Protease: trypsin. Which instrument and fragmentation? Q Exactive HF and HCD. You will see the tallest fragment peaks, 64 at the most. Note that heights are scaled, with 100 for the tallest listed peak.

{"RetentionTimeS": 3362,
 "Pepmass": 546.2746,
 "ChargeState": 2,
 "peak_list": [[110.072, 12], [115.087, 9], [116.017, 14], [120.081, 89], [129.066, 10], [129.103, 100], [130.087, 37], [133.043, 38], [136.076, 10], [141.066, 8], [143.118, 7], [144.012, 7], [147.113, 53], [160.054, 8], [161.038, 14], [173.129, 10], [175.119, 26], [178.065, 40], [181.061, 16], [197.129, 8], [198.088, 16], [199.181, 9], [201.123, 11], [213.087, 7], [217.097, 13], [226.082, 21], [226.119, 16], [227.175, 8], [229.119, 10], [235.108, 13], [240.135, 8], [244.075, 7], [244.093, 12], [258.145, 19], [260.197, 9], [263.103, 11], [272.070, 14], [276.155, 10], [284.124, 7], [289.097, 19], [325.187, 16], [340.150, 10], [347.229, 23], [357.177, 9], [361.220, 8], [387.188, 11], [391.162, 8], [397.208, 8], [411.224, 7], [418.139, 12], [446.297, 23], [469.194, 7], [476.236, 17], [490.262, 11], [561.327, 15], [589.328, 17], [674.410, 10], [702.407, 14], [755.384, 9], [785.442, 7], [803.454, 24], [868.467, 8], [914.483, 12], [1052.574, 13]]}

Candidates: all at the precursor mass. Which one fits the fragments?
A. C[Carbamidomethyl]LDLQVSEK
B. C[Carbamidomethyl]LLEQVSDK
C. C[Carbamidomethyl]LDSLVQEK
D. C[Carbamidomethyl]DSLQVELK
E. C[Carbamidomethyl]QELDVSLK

The peptide is C[Carbamidomethyl]QELDVSLK (E). Tally of matched b and y ions: 2 for A, 1 for B, 2 for C, 2 for D and 9 for E.

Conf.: 99%
Explained peaks:
y1 147.113
y2 260.197
y3 347.229
y4 446.297
y5 561.327
y6 674.410
y7 803.454
b2 289.097
b3 418.139
y1-H2O 129.103
y1-NH3 130.087
y7-H2O 785.442
y8-NH3 914.483
b2-NH3 272.070
a1 133.043